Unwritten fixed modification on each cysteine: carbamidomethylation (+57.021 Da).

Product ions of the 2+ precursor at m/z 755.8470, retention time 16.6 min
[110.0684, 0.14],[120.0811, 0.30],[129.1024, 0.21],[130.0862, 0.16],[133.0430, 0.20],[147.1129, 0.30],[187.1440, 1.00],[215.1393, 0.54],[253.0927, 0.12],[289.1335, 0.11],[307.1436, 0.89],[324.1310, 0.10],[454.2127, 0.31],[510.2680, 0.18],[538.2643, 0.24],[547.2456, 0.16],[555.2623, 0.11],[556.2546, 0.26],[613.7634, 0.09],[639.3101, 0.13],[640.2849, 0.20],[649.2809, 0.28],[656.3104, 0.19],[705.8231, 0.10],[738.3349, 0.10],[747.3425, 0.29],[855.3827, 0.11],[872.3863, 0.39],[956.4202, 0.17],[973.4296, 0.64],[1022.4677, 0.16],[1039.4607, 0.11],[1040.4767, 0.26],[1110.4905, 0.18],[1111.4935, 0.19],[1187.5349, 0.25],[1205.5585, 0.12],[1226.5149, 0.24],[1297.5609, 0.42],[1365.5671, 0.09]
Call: TLADHTSETTFCK
Certainty: confident
Alternatives: -
Modifications: only the fixed ones
Theoretical neutral mass: 1509.6770 Da
Mass error: +1.6 ppm
Explained intensity: 67%
Cleavages seen: 9 of 12
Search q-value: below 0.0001
From protein: Proteinase inhibitor I78 (SMACR_03762, A0A8S8ZMD2)
Protein's organism: Sordaria macrospora
Observed mass: 1509.679 Da
Residues the ladder does not order: T1-L2, A3-D4, S7-E8
Marked peaks: 147.1129: y1, 307.1436: y2, 454.2127: y3, 555.2623: y4, 656.3104: y5, 872.3863: y7, 973.4296: y8, 1110.4905: y9, 215.1393: b2, 538.2643: b5, 639.3101: b6, 855.3827: b8, 129.1024: y1-H2O, 130.0862: y1-NH3, 289.1335: y2-H2O, 1039.4607: b10-H2O, 187.1440: a2, 510.2680: a5, 253.0927: DH internal, 324.1310: ADH internal, 120.0811: immonium F, 133.0430: immonium C(cam), 1111.4935: y9 M+1

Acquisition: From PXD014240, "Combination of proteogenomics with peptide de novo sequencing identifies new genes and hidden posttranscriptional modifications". Species sampled: Sordaria macrospora. Conditions of this sample: strain: R19027 (wild type); genotype: wild type; genome: PRJNA391581; material: mycelium; time: 7 days; medium: BMM liquid medium; method: trypsin digestion, pH 8. Protease: trypsin.